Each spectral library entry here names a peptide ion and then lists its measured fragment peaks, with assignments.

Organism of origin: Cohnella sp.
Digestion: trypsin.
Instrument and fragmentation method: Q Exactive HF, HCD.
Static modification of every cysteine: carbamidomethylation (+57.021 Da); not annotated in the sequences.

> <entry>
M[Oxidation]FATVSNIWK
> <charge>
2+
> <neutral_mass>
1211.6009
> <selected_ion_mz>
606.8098
m/z=1075.556, rel_int=14
m/z=1065.572, rel_int=10, annotation=y9
m/z=927.472, rel_int=13
m/z=918.510, rel_int=50, annotation=y8
m/z=900.493, rel_int=11, annotation=y8-H2O
m/z=847.469, rel_int=49, annotation=y7
m/z=842.504, rel_int=10
m/z=746.417, rel_int=25, annotation=y6
m/z=697.435, rel_int=23
m/z=658.389, rel_int=14
m/z=647.354, rel_int=30, annotation=y5
m/z=597.808, rel_int=25, annotation=p-H2O(2+)
m/z=597.303, rel_int=13
m/z=589.301, rel_int=24, annotation=b6-CH4SO
m/z=588.306, rel_int=24
m/z=578.330, rel_int=16
m/z=574.807, rel_int=30, annotation=p-CH4SO(2+)
m/z=552.284, rel_int=33
m/z=538.286, rel_int=16
m/z=503.307, rel_int=29
m/z=366.146, rel_int=33, annotation=b3
m/z=333.193, rel_int=40, annotation=y2
m/z=303.499, rel_int=23
m/z=302.151, rel_int=16, annotation=b3-CH4SO
m/z=295.111, rel_int=49, annotation=b2
m/z=272.169, rel_int=11
m/z=267.116, rel_int=100, annotation=a2
m/z=260.197, rel_int=11
m/z=243.136, rel_int=14
m/z=242.149, rel_int=10
m/z=231.114, rel_int=12, annotation=b2-CH4SO
m/z=229.121, rel_int=11
m/z=229.097, rel_int=11
m/z=226.119, rel_int=10
m/z=215.140, rel_int=21
m/z=210.026, rel_int=20
m/z=203.119, rel_int=34
m/z=201.124, rel_int=22
m/z=199.181, rel_int=23
m/z=197.128, rel_int=15
m/z=187.145, rel_int=13
m/z=185.166, rel_int=20
m/z=178.053, rel_int=31
m/z=175.120, rel_int=56
m/z=173.129, rel_int=13
m/z=171.113, rel_int=14
m/z=159.091, rel_int=34, annotation=immonium W
m/z=158.094, rel_int=10
m/z=157.135, rel_int=12
m/z=155.082, rel_int=10
m/z=147.113, rel_int=58, annotation=y1
m/z=143.118, rel_int=13
m/z=136.076, rel_int=61
m/z=133.086, rel_int=19
m/z=130.087, rel_int=26, annotation=y1-NH3
m/z=129.103, rel_int=69, annotation=y1-H2O
m/z=128.108, rel_int=13
m/z=126.055, rel_int=15
m/z=125.072, rel_int=10
m/z=120.081, rel_int=82, annotation=immonium F
m/z=110.072, rel_int=58
m/z=104.053, rel_int=13, annotation=immonium M
m/z=102.056, rel_int=42
m/z=101.071, rel_int=18
Confidence: high